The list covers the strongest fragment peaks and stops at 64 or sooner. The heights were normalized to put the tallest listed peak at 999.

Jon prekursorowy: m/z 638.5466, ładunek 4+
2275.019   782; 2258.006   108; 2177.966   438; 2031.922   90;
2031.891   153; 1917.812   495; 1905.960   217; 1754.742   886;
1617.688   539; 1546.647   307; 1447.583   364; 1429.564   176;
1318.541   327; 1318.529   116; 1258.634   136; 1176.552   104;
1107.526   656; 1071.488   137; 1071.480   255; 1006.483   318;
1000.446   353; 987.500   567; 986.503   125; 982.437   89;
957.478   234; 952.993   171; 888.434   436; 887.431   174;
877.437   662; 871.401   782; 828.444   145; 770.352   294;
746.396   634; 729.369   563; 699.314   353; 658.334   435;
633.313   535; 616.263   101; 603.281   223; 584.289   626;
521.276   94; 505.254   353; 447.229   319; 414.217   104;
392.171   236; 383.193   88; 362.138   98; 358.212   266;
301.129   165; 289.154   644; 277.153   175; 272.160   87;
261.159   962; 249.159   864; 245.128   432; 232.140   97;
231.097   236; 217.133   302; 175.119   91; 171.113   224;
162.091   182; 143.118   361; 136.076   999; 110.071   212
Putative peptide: LYPFIYHAVESC[Carbamidomethyl]AETADHSGQR
Assignment confidence: secure
Not ruled out: none close
Precursor error: -1.0 ppm
Share of listed intensity explained: 67%
Bonds covered: 18 of 21
Identified fragments:
136.076 → Y immonium
261.159 → internal FI
1754.742 → y16
249.159 → a2
871.401 → y8
2275.019 → y20
584.289 → y5
987.500 → b8-H2O
729.369 → internal PFIYHA
1617.688 → y15
1917.812 → y17
2177.966 → y19
658.334 → internal PFIYH
245.128 → internal PF
1447.583 → y13
143.118 → internal AV-CO
1000.446 → y9
699.314 → y6
1318.541 → y12
447.229 → y4
1546.647 → y14
217.133 → internal PF-CO
770.352 → y7
358.212 → internal PFI
1071.480 → y10
231.097 → internal ET
171.113 → internal AV
110.071 → H immonium
1429.564 → y13-H2O
277.153 → b2
301.129 → internal YH
2258.006 → y20-NH3
616.263 → y11²⁺
521.276 → b4
175.119 → y1
982.437 → y9-H2O

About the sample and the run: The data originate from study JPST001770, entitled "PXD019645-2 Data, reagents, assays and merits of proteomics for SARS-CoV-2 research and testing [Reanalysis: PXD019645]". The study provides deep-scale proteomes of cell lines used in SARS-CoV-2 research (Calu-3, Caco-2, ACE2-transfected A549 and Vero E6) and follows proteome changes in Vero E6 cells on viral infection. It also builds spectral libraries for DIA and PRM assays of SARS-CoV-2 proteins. Digestion of the proteins employed trypsin. Mass spectrometer: Orbitrap Fusion Lumos.